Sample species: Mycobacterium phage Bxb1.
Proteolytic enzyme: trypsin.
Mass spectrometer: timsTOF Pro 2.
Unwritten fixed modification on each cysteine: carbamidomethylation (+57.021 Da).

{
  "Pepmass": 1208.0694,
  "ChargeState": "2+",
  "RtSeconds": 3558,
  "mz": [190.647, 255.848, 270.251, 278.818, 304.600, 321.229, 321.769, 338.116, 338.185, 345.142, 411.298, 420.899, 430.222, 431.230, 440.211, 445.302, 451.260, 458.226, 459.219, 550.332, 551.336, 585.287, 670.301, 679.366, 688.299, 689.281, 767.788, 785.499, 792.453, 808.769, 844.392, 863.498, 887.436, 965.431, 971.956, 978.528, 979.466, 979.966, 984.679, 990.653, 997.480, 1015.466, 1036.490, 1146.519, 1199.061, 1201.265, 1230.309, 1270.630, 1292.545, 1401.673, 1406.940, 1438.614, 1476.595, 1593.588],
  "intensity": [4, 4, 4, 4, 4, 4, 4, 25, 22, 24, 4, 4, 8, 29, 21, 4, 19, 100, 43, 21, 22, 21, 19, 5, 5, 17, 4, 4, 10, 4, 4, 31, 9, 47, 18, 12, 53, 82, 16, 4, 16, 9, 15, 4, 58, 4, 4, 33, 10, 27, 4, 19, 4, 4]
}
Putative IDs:
- SAADLPTTEQMYEDALEVLYR, probability 99%
Chemical formula: C105H163N25O38S; Calculated monoisotopic mass: 2414.1312 Da; Precursor mass error: -2.9 ppm; Share of listed intensity explained: 55%; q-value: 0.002; Observed mass: 2414.124 Da; Termini: one end was not made by the enzyme
Ion assignments: 338.185 y2 | 345.142 b4 | 440.211 b5-H2O | 451.260 y3 | 458.226 b5 | 550.332 y4 | 679.366 y5 | 688.299 PTTEQM internal | 792.453 y6 | 863.498 y7 | 978.528 y8 | 979.466 y16²⁺ | 979.966 y16²⁺ iso1 | 1199.061 prec-H2O²⁺ | 1270.630 y10 | 1401.673 y11